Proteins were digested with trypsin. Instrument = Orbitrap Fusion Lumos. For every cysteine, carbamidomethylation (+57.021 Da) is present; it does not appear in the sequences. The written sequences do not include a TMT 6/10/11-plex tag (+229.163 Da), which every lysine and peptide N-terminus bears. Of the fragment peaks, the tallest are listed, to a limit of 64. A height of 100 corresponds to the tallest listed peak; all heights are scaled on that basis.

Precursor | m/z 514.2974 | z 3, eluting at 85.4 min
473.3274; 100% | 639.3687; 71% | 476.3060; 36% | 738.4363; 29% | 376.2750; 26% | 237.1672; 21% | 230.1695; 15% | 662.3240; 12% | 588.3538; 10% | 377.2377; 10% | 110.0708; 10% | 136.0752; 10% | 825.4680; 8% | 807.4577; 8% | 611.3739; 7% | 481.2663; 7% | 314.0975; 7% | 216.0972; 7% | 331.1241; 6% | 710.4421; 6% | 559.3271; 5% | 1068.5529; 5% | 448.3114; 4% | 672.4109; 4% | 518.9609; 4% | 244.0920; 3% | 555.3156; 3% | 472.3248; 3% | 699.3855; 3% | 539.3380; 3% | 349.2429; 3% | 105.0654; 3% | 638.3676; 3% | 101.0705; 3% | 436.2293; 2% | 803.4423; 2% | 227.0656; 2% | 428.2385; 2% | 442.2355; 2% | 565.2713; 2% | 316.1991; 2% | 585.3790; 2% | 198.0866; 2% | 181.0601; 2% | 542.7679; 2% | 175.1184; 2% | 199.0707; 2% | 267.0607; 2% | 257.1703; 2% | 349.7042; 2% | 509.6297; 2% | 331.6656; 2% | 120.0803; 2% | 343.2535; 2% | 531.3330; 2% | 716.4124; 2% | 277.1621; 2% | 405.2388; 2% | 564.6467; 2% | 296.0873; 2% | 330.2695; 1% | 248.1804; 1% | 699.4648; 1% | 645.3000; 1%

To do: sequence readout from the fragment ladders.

The precursor sits at m/z 514.2974 with charge 3+, so the neutral mass is 1539.870 Da.

The y series goes from the C-terminus, and its starting value is water plus a proton (19.018):
y1 376.2750: +357.2572 = K(+229.16)
y2 473.3274: +97.0524 = P
y3 588.3538: +115.0264 = D
y4 716.4124: +128.0586 = Q
y5 803.4423: +87.0299 = S
Last y ion to MH+: 737.44 = a gap that this step does not resolve

b ladder (N-terminus first), start = proton (1.007):
b1 377.2377: +376.2304 = F with the terminal +229.16
b2 476.3060: +99.0683 = V
b3 639.3687: +163.0627 = Y
b4 738.4363: +99.0676 = V
b5 825.4680: +87.0317 = S
b7 1068.5529: +243.0849 = possibly D + Q, or E + N, or G + W
Last b ion to MH+ minus water: 454.31 = possibly K(+229.16) + P

matched_peptide = FVYVSQDPK; calculated_mass = 1539.870 Da.

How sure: 99%
Fragment ions:
y1	376.2750
y2	473.3274
y2^2+	237.1672
y3	588.3538
y4	716.4124
y5	803.4423
b1	377.2377
b2	476.3060
b3	639.3687
b4	738.4363
b5	825.4680
b7	1068.5529
y4-NH3	699.3855
y4-H2O^2+	349.7042
b5-H2O	807.4577
a1	349.2429
a2	448.3114
a3	611.3739
a4	710.4421
int SQ-H2O	198.0866
int SQ	216.0972
int QD	244.0920
int SQD	331.1241
imm Q	101.0705
imm F	120.0803
imm Y	136.0752
cleaved tag	230.1695